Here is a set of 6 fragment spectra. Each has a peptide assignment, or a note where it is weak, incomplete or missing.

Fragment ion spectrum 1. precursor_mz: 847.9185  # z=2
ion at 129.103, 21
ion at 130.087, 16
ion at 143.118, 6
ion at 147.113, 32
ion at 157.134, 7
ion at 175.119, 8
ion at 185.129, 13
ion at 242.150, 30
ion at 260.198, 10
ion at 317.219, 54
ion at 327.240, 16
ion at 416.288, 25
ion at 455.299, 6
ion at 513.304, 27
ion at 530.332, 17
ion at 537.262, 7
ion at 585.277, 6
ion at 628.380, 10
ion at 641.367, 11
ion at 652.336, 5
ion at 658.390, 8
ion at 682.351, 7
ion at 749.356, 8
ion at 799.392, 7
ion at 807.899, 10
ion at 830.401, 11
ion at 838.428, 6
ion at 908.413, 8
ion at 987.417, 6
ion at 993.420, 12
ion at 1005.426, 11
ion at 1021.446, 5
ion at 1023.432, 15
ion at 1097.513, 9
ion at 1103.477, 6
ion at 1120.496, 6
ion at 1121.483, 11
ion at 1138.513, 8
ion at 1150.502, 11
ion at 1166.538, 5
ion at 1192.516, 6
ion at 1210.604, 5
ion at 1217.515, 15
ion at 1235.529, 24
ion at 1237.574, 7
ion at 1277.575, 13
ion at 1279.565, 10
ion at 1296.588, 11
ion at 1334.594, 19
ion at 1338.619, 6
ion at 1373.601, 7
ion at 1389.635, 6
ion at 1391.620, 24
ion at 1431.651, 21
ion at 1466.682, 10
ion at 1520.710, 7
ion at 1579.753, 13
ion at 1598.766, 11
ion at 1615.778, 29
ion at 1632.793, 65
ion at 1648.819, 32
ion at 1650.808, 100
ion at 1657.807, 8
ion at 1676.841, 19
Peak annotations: {"147.113": "y1 +K", "260.198": "y2 +I", "317.219": "y3 +G", "416.288": "y4 +V", "530.332": "y5 +N", "658.390": "y6 +Q", "185.129": "b2 +LA", "242.150": "b3 +G", "1279.565": "b12", "129.103": "y1-18", "130.087": "y1-17", "513.304": "y5-17", "641.367": "y6-17", "908.413": "y8-18", "1023.432": "y9-17", "1150.502": "y10-18", "157.134": "a2"}
Suggested sequence: LAGLTAQNEDQNVGIK + an aluminium ion in place of three protons (+23.958 Da) (site open) (probable, 90%)

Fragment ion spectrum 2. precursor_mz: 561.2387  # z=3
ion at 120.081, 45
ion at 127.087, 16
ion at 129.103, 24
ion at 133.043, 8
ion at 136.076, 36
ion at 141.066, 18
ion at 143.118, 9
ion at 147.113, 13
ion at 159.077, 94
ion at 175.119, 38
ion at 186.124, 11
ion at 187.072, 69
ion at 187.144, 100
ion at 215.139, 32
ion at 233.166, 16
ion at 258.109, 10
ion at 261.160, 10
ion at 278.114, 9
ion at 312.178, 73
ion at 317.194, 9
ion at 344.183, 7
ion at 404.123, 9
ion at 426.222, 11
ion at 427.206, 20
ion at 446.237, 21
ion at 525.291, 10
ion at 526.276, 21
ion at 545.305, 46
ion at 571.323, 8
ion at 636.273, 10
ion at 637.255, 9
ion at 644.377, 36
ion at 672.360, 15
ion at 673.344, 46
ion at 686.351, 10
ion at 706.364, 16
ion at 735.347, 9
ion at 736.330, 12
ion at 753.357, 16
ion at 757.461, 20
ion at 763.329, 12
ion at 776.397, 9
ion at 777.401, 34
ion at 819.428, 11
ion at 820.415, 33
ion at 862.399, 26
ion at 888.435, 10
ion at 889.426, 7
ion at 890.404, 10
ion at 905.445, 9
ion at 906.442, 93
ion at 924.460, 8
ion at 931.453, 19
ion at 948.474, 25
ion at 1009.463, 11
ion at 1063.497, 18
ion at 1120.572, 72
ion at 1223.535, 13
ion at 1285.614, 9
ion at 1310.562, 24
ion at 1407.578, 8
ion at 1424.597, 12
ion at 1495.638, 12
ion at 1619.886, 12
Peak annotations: {"175.119": "y1 +R", "312.178": "y2 +H", "427.206": "y3 +N[Deamidated]", "526.276": "y4 +V", "673.344": "y5 +F", "820.415": "y6 +F", "948.474": "y7 +Q", "1063.497": "y8 +D", "1223.535": "y9 +C[Carbamidomethyl]", "1310.562": "y10 +S", "1424.597": "y11 +N", "1495.638": "y12 +A", "187.072": "b2 +DA", "258.109": "b3 +A", "1407.578": "y11-17", "159.077": "a2", "404.123": "int. C[Carbamidomethyl]DQ", "120.081": "immonium F", "133.043": "immonium C(cam)"}
Suggested sequence: DAANSC[Carbamidomethyl]DQFFVN[Deamidated]HR (secure, 98%)
Molecular formula: C70H100N22O25S; Theoretical neutral mass: 1680.6951 Da; Bond coverage: 12 of 13

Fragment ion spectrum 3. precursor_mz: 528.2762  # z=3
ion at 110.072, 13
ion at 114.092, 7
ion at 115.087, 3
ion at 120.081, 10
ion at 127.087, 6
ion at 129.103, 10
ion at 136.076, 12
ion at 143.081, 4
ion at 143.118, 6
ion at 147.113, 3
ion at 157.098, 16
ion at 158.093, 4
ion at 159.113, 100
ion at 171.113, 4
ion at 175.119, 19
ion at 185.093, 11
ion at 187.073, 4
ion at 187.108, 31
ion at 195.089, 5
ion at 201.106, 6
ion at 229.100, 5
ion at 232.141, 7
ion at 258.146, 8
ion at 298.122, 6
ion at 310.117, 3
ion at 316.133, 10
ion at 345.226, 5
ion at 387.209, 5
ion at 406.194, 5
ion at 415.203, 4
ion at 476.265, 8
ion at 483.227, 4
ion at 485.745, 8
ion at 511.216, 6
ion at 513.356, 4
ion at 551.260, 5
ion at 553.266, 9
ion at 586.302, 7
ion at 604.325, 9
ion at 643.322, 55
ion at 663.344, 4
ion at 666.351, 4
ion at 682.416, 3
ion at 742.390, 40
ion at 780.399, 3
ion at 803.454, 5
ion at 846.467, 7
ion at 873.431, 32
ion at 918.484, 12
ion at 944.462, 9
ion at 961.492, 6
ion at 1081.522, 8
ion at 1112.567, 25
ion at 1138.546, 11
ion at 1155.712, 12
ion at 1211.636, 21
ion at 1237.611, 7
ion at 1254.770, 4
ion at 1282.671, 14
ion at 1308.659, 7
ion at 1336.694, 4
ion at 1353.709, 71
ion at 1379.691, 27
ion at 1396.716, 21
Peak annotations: none made
Suggested sequence: not identified

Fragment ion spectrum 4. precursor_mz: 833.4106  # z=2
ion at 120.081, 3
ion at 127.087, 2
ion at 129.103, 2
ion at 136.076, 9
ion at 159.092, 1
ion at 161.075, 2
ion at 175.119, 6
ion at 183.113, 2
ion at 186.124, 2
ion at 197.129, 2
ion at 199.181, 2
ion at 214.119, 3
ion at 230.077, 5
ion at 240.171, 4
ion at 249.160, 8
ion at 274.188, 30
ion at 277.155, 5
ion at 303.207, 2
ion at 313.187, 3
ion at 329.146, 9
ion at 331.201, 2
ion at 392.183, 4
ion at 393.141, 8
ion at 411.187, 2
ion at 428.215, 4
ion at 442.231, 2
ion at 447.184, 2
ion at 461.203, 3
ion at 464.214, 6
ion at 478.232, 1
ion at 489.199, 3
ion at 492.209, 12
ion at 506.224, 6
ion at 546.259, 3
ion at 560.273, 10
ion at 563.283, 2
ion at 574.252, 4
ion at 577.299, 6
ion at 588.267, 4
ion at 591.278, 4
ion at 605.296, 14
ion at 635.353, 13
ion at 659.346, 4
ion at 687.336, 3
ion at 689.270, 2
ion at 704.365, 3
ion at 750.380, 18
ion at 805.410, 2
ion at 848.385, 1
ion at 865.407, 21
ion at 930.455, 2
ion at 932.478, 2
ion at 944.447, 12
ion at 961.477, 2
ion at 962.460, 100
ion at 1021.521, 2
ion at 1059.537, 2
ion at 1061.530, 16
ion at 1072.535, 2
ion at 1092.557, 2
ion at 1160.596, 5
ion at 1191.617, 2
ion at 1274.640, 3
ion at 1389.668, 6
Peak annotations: {"175.119": "y1 +R", "274.188": "y2 +V", "635.353": "y5 +VFD", "750.380": "y6 +D", "865.407": "y7 +N[Deamidated]", "962.460": "y8 +P", "1061.530": "y9 +V", "1160.596": "y10 +V", "1274.640": "y11 +N", "1389.668": "y12 +D", "277.155": "b2 +IY", "392.183": "b3 +D", "506.224": "b4 +N", "605.296": "b5 +V", "704.365": "b6 +V", "848.385": "y7-17", "944.447": "y8-18", "489.199": "b4-17", "588.267": "b5-17", "687.336": "b6-17", "249.160": "a2", "478.232": "a4", "577.299": "a5", "186.124": "int. NV-28", "197.129": "int. VP", "214.119": "int. NV", "230.077": "int. DN", "313.187": "int. NVV", "329.146": "int. DNV", "393.141": "int. YDN", "428.215": "int. DNVV", "492.209": "int. YDNV", "574.252": "int. PN[Deamidated]DVF", "120.081": "immonium F", "136.076": "immonium Y"}
Suggested sequence: IYDNVVPN[Deamidated]DVFDVR (secure, 99%)
Molecular formula: C75H112N18O25; Theoretical neutral mass: 1664.8046 Da; Bond coverage: 10 of 13

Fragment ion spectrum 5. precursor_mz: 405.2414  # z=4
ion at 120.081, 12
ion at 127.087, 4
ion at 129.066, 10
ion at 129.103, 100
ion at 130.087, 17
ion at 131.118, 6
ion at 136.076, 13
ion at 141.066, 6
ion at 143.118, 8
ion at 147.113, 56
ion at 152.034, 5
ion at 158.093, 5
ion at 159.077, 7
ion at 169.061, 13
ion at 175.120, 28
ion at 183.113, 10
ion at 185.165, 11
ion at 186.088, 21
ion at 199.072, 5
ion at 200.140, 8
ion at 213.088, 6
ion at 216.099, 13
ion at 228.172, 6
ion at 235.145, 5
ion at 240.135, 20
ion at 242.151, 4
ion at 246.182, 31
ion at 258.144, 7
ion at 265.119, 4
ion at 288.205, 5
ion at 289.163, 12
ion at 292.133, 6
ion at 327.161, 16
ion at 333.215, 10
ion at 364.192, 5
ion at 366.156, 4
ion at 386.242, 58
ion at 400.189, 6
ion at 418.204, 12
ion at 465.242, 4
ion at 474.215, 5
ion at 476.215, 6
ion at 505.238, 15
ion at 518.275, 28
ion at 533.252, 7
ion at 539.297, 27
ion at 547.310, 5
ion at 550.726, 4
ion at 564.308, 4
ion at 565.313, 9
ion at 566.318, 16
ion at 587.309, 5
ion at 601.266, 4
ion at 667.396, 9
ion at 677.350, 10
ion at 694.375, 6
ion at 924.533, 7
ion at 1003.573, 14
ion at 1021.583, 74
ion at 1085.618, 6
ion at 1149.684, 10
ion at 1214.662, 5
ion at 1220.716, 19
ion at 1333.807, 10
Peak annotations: {"147.113": "y1 +K", "539.297": "y4 +PH[Carbamidomethyl]T", "667.396": "y5 +K", "924.533": "y8 +GSI", "1021.583": "y9 +P", "1149.684": "y10 +K", "1220.716": "y11 +A", "1333.807": "y12 +L", "186.088": "b2 +GQ", "129.103": "y1-18", "130.087": "y1-17", "1003.573": "y9-18", "169.061": "b2-17", "158.093": "a2", "386.242": "int. GSIK"}
Suggested sequence: GQVLAKPGSIKPH[Carbamidomethyl]TK (favoured, 70%)

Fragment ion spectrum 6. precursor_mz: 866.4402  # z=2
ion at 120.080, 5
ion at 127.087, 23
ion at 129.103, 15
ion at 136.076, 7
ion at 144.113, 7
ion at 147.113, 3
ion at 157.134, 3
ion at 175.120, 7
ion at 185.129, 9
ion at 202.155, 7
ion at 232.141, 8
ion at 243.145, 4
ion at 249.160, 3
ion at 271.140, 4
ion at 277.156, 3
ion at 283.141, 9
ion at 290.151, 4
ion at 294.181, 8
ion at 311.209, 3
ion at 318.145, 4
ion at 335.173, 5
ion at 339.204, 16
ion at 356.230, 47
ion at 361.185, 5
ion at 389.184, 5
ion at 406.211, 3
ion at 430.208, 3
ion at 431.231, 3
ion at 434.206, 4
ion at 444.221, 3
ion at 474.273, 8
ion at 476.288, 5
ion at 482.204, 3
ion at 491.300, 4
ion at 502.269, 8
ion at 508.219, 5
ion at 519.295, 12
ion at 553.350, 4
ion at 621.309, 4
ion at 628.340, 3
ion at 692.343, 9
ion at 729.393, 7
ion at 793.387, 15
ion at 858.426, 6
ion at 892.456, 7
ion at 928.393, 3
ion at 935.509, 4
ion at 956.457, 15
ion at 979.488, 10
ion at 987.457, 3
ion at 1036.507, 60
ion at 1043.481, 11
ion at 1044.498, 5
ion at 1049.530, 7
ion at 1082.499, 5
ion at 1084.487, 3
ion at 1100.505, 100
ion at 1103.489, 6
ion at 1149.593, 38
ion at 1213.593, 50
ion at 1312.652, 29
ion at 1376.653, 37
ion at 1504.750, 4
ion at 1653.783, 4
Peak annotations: {"175.120": "y1 +R", "232.141": "y2 +G", "361.185": "y3 +E", "508.219": "y4 +M[Oxidation]", "621.309": "y5 +L", "692.343": "y6 +A", "793.387": "y7 +T", "956.457": "y8 +Y", "1043.481": "y9 +S", "1100.505": "y10 +G", "1213.593": "y11 +I", "1376.653": "y12 +Y", "185.129": "b2 +LA", "356.230": "b3 +K[Carbamyl]", "519.295": "b4 +Y", "444.221": "y4-64", "628.340": "y6-64", "729.393": "y7-64", "892.456": "y8-64", "979.488": "y9-64", "1036.507": "y10-64", "1082.499": "y10-18", "1149.593": "y11-64", "1312.652": "y12-64", "339.204": "b3-17", "502.269": "b4-17", "157.134": "a2", "491.300": "a4", "243.145": "int. AK[Carbamyl]", "249.160": "int. YI-28", "277.156": "int. YI", "335.173": "int. K[Carbamyl]Y", "406.211": "int. AK[Carbamyl]Y", "136.076": "immonium Y"}
Suggested sequence: LAK[Carbamyl]YIGSYTALM[Oxidation]EGR (probable, 85%)
Molecular formula: C76H122N20O24S; Theoretical neutral mass: 1730.8662 Da; Bond coverage: 13 of 14

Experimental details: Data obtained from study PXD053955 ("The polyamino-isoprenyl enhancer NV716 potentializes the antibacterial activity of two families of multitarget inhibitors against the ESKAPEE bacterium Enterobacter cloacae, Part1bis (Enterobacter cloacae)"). The sample is from Enterobacter cloacae. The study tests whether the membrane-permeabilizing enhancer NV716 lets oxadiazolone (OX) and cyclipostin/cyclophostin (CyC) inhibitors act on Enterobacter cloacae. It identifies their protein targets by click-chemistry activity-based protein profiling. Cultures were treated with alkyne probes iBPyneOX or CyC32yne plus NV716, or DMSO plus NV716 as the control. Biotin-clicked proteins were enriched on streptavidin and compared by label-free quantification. Peptides were produced with trypsin as the protease. The mass spectrometer used for acquisition was Q Exactive Plus. Note that fragments of known charge are reported as if singly charged.